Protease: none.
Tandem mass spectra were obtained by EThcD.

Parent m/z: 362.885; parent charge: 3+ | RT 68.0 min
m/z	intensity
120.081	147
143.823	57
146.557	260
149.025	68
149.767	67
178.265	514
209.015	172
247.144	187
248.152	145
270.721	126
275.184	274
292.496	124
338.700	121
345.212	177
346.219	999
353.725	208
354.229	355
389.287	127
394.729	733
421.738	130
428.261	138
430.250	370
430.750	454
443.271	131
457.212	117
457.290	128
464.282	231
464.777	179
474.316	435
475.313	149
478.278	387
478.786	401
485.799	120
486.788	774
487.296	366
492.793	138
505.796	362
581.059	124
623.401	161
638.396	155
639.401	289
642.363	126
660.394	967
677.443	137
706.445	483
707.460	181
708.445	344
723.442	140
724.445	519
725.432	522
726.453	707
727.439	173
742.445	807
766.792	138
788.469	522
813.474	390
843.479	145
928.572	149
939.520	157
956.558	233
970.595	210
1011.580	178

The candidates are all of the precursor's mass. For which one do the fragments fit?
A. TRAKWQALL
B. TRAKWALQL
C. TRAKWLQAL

A
Match counts for b, y, c and z ions: 13 for A, 10 for B and 10 for C.

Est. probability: 99%
Fragment ions:
m/z 346.219: c3+
m/z 660.394: c5+
m/z 742.445: z6+
m/z 486.788: c8++
m/z 394.729: c6++
m/z 474.316: c4+
m/z 813.474: z7+
m/z 478.278: b8++
m/z 430.250: c7++
m/z 275.184: c2+
m/z 345.212: c3-H+
m/z 428.261: z4+
m/z 421.738: b7++
m/z 457.290: b4+